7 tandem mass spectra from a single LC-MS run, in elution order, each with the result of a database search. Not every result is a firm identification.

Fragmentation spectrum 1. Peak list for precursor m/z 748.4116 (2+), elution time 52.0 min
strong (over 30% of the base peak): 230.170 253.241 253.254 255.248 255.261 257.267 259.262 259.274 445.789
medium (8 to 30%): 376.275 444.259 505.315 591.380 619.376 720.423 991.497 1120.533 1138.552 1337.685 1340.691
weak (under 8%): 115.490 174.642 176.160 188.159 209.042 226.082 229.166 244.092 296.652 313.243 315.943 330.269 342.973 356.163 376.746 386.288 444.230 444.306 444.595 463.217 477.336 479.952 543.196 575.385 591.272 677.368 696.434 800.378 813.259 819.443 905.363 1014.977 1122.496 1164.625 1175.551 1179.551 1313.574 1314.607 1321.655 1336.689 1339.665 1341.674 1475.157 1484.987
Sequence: K(+229.16)FNEAGDEK(+229.16)
Confidence in the match: 0.55
Assigned peaks: 230.170: whole tag, 330.269: a1, 376.275: y1, 477.336: a2, 505.315: y2, 591.380: a3, 619.376: b3, 677.368: y4, 819.443: b5, 991.497: b7, 1120.533: b8, 1138.552: y8

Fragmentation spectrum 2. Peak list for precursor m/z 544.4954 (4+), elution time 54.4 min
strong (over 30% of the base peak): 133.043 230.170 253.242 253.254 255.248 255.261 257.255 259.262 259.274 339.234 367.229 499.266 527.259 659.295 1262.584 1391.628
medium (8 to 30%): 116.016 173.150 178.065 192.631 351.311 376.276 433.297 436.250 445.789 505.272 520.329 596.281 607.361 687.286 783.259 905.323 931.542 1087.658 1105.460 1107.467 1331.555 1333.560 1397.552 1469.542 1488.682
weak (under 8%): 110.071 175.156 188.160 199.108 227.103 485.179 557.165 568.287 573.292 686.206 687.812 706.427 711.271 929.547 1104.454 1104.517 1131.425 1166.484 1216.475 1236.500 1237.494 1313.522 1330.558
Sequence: (+229.16)-HC(+57.02)C(+57.02)PEGTTC(+57.02)DVSSGK(+229.16) and a sodium ion in place of a proton (+21.982 Da), position not fixed by the fragments
Confidence in the match: 0.90
Assigned peaks: 110.071: imm. H, 133.043: imm. C(cam), 230.170: whole tag, 339.234: a1, 367.229: b1, 376.276: y1, 433.297: y2, 499.266: a2, 520.329: y3, 527.259: b2, 607.361: y4, 659.295: a3, 687.286: b3, 706.427: y5, 1104.517: y8, 1262.584: y10, 1391.628: y11, 1469.542: b10, 1488.682: y12

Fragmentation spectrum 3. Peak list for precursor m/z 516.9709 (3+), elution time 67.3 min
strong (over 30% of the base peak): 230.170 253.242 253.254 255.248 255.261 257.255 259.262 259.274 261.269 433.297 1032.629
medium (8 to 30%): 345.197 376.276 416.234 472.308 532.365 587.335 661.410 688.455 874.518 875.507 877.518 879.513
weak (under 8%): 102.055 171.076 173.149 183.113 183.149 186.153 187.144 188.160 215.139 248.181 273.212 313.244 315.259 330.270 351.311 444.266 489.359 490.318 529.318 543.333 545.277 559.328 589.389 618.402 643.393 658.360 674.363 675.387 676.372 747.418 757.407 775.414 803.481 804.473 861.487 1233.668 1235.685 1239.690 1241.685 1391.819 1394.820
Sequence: NK(+229.16)DSTLEVGK(+229.16)
Confidence in the match: 0.90
Precursor mass error: -1.0 ppm
Assigned peaks: 102.055: imm. E, 230.170: whole tag, 376.276: y1, 433.297: y2, 472.308: b2, 532.365: y3, 587.335: b3, 643.393: y4-H2O, 661.410: y4, 674.363: b4, 747.418: a5, 757.407: b5-H2O, 775.414: b5

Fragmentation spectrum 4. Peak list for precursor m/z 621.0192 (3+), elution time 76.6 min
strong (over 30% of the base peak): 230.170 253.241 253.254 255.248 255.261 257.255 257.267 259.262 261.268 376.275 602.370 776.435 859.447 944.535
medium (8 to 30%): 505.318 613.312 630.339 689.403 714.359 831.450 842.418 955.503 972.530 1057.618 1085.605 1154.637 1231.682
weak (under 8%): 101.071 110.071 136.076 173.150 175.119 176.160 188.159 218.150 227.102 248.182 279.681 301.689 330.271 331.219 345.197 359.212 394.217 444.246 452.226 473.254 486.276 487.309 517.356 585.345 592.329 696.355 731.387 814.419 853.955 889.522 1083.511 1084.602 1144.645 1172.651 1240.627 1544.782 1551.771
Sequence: (+229.16)-ERDTQLISSPEK(+229.16)
Confidence in the match: 0.99
Precursor mass error: -0.0 ppm
Assigned peaks: 101.071: imm. Q, 230.170: whole tag, 301.689: y3++, 331.219: a1, 359.212: b1, 376.275: y1, 487.309: y2-H2O, 505.318: y2, 585.345: y3-NH3, 602.370: y3, 613.312: b3-NH3, 630.339: b3, 689.403: y4, 714.359: b4-NH3, 731.387: b4, 776.435: y5, 831.450: a5, 842.418: b5-NH3, 859.447: b5, 889.522: y6, 944.535: a6, 955.503: b6-NH3, 972.530: b6, 1057.618: a7, 1085.605: b7, 1144.645: a8, 1154.637: b8-H2O, 1172.651: b8

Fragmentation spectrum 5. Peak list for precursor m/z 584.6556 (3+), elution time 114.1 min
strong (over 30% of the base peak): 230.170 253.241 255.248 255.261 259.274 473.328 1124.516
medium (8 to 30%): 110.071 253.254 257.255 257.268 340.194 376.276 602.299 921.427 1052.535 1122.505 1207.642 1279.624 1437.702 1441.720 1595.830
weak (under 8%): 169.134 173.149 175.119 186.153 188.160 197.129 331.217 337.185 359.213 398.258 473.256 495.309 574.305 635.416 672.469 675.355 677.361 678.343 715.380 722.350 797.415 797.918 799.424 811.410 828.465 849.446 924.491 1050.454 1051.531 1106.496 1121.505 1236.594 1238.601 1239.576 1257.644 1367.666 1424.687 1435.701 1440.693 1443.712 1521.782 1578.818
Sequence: (+229.16)-EGGELLLGGSDPK(+229.16) with a sodium ion in place of a proton (+21.982 Da); the site is not settled
Confidence in the match: 0.40
Assigned peaks: 230.170: whole tag, 331.217: a1, 359.213: b1, 376.276: y1, 473.256: b3, 473.328: y2, 574.305: a4, 602.299: b4, 715.380: b5, 811.410: y6, 828.465: b6, 924.491: y7, 1279.624: b11

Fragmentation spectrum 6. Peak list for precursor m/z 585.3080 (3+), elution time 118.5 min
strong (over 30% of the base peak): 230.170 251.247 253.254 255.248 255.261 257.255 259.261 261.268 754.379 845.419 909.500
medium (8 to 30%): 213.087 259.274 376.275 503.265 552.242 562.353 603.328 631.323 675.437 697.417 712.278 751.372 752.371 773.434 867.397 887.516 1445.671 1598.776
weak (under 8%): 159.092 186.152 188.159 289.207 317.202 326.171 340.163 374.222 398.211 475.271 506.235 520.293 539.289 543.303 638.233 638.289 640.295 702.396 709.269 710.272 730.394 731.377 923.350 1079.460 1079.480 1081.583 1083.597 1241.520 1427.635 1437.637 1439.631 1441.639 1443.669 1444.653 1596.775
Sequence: (+229.16)-SGEQVDPDLWK(+229.16) plus a sodium ion in place of a proton (+21.982 Da), site not determined
Confidence in the match: 0.90
Assigned peaks: 159.092: imm. W, 230.170: whole tag, 289.207: a1, 317.202: b1, 374.222: b2, 376.275: y1, 398.211: y4-NH3++, 475.271: a3, 503.265: b3, 562.353: y2, 603.328: a4, 631.323: b4, 675.437: y3, 702.396: a5, 730.394: b5, 845.419: b6, 909.500: y5, 1079.480: b8

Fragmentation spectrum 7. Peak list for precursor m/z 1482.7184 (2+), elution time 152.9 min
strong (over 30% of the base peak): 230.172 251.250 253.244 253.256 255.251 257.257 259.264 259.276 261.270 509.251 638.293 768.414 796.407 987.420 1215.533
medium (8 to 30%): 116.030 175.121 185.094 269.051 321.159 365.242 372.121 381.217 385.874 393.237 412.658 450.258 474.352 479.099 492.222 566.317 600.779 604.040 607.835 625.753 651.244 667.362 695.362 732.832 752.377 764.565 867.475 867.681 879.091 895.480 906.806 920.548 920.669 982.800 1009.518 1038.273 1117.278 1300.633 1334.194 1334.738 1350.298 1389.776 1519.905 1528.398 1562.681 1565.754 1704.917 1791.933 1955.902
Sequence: (+229.16)-YGGSTTVNPSLTINDLDFSDEGNYR
Confidence in the match: 0.90
Precursor mass error: +7.9 ppm
Assigned peaks: 175.121: y1, 230.172: whole tag, 321.159: y2-NH3, 365.242: a1, 393.237: b1, 450.258: b2, 492.222: y4-NH3, 509.251: y4, 638.293: y5, 667.362: a5, 695.362: b5, 768.414: a6, 796.407: b6, 895.480: b7, 987.420: y8, 1009.518: b8, 1215.533: y10, 1955.902: y17

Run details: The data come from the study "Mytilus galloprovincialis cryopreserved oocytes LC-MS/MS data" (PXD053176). The sample comes from Mytilus galloprovincialis. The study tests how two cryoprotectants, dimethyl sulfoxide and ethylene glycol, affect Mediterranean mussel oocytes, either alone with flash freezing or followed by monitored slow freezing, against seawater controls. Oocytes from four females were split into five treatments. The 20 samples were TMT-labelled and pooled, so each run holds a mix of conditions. Experimental condition: material: oocytes; multiplexed conditions: seawater control, DMSO 1.5 M, ethylene glycol 1.5 M, each cryoprotectant with flash freezing or monitored slow freezing; fraction: 3. Proteolytic enzyme: trypsin. What were the spectra measured on? LTQ Orbitrap Elite.